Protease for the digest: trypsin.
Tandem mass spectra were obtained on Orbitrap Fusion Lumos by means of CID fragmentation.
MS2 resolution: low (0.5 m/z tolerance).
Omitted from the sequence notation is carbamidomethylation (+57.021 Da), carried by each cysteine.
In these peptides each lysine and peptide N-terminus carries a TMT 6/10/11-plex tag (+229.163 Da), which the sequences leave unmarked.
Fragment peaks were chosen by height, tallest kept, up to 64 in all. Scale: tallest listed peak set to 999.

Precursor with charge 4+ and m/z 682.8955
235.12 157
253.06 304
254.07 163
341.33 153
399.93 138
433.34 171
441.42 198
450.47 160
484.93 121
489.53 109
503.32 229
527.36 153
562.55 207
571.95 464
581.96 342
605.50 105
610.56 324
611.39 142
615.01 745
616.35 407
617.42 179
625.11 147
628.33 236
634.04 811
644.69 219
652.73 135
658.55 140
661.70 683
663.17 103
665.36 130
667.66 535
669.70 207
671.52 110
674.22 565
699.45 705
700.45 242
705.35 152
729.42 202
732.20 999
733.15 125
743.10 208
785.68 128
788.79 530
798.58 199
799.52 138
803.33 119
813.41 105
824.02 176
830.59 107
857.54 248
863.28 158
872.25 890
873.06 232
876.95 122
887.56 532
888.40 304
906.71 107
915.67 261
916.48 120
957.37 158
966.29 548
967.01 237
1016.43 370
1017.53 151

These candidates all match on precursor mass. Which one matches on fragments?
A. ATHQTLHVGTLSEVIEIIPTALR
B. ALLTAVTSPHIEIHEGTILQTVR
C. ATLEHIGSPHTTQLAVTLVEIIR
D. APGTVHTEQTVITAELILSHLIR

B. b and y ions with a match: 5 for A, 25 for B, 5 for C and 3 for D.

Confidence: very high, 99%
Identified fragments: 732.20 -> b12^2+, 872.25 -> y15^2+, 634.04 -> y11^2+, 615.01 -> b15^3+, 699.45 -> b5, 966.29 -> y17^2+, 667.66 -> b11^2+ or b17^3+, 887.56 -> y8, 788.79 -> b13^2+, 571.95 -> b14^3+, 616.35 -> y5, 1016.43 -> y9, 581.96 -> y15^3+, 888.40 -> y8 isotope, 915.67 -> y16^2+, 700.45 -> b5 isotope, 628.33 -> b4, 503.32 -> y4, 729.42 -> y6, 798.58 -> b6, 617.42 -> y5 isotope, 527.36 -> b3, 1017.53 -> y9 isotope, 658.55 -> b11-H2O^2+, 830.59 -> y7